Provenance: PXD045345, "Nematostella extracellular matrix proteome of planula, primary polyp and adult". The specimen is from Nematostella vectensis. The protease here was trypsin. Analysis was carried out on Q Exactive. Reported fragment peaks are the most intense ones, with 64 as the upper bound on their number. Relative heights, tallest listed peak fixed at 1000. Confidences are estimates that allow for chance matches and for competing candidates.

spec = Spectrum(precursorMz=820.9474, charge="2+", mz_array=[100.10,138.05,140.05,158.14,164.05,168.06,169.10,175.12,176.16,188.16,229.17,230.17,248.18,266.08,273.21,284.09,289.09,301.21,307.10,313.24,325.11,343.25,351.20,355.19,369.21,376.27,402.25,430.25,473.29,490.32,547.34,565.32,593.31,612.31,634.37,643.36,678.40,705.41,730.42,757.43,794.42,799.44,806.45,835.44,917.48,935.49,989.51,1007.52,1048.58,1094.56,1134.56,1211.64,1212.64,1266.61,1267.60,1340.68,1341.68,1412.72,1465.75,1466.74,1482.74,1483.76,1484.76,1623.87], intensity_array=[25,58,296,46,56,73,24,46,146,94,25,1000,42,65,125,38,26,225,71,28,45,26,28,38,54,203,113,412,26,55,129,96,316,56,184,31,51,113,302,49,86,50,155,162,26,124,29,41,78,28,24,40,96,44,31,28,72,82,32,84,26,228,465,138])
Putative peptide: [+229.1629]-AEYIETASGNK[+229.1629], 99%
Molecular formula: C66[13C]8H119N15[15N]2O24 | Calculated monoisotopic mass: 1639.8823 Da | Error: -1.2 ppm | Matched intensity: 53% | Source protein: Dynactin subunit 5 (NEMVEDRAFT_v1g169487, A7SE03) | Location: 11-21 | Organism: Nematostella vectensis | Precursor neutral mass: 1639.880 Da
Peak identities:
376.27: y1 +K[+229.1629]
490.32: y2 +N
547.34: y3 +G
634.37: y4 +S
705.41: y5 +A
806.45: y6 +T
935.49: y7 +E
1048.58: y8 +I
1211.64: y9 +Y
1340.68: y10 +E
301.21: b1 +[+229.1629]-A
430.25: b2 +E
593.31: b3 +Y
835.44: b5 +IE
1007.52: b7 +TA
1094.56: b8 +S
473.29: y2-NH3
917.48: y7-H2O
989.51: b7-H2O
273.21: a1
402.25: a2
565.32: a3
230.17: whole tag